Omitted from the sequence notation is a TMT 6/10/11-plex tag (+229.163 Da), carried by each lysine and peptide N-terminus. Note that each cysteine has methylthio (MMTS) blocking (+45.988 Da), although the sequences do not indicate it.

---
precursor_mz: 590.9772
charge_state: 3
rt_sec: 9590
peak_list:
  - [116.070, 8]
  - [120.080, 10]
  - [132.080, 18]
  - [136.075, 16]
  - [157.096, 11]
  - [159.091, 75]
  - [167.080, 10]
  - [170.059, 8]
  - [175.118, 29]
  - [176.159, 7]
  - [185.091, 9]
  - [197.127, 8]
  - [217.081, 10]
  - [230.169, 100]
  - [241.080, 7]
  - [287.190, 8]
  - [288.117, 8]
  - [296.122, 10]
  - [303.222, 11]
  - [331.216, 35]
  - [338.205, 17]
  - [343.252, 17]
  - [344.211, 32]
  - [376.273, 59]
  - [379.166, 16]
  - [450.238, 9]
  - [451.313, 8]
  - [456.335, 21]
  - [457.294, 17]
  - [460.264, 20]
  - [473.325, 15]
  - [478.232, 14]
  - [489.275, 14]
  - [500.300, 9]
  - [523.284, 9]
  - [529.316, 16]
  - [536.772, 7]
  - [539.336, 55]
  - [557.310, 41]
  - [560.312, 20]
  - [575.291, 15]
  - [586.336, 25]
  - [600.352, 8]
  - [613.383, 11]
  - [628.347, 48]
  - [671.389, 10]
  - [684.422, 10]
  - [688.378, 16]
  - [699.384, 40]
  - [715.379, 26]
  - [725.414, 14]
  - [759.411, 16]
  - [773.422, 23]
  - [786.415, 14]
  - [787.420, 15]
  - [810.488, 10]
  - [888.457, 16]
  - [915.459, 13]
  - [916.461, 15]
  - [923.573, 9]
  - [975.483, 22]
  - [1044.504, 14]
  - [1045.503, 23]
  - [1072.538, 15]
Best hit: TPEAAPSEALDVWR
Est. probability: 0.99
Molecular formula: C76[13C]4H124N19[15N]O25 | Error: -3.0 ppm | From protein: Oncostatin-M-specific receptor subunit beta (Osmr, Q65Z14)
Fragment matches: Imm-W 159.091; y(1)+ 175.118; intact tag 230.169; int. SEA 288.117; a(1)+ 303.222; b(1)+ 331.216; y(3)+ 460.264; a(3)+ 529.316; y(9)++ 536.772; b(3)+ 557.310; y(4)+ 575.291; a(4)+ 600.352; b(4)+ 628.347; a(5)+ 671.389; y(5)+ 688.378; b(5)+ 699.384; y(6)+ 759.411; y(7)+ 888.457; y(8)+ 975.483; y(9)+ 1072.538

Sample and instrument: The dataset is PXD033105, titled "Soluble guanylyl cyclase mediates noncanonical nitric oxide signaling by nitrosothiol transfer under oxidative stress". Organisms in this study: Mus musculus and Rattus norvegicus. Proteolysis was carried out with trypsin. Spectrometer: Q Exactive HF.